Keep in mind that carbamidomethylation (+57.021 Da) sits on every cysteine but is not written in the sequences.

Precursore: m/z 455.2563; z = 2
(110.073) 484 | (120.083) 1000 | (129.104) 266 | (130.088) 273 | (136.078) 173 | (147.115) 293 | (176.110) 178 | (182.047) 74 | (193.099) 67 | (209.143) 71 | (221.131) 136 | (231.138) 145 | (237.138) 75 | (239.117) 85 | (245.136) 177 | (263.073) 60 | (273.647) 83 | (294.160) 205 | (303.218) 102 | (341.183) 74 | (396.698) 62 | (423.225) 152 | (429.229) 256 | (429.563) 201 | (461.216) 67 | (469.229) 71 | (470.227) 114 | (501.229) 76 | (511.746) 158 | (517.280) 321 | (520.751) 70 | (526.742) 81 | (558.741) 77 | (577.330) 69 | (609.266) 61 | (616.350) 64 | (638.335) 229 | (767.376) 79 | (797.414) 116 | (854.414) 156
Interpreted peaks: 517.280 is y5+ | 616.350 is y6+ +V | 294.160 is b3+ +GVH | 129.104 is a2+ | 110.073 is immonium H
Best hit: GVHVPSTGR [0.85]
Modified residues: none
Monoisotopic mass: 908.4828 Da
Error: +16.7 ppm
Bonds covered: 2 of 8
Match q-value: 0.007
Protein: Threonine--tRNA ligase (thrS, A0A2R7ZZW9)
Location: 183-191
Neutral mass: 908.498 Da
Order taken from the database: G1-H3, P5-R9

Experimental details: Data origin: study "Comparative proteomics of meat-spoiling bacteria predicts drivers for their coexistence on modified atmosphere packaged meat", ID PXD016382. Recorded for this sample: material: bacterial cells; medium: meat simulation medium; time: exponential growth phase. The peptides come from proteins digested with trypsin. MS2 spectra: HCD, acquired on Q Exactive HF-X.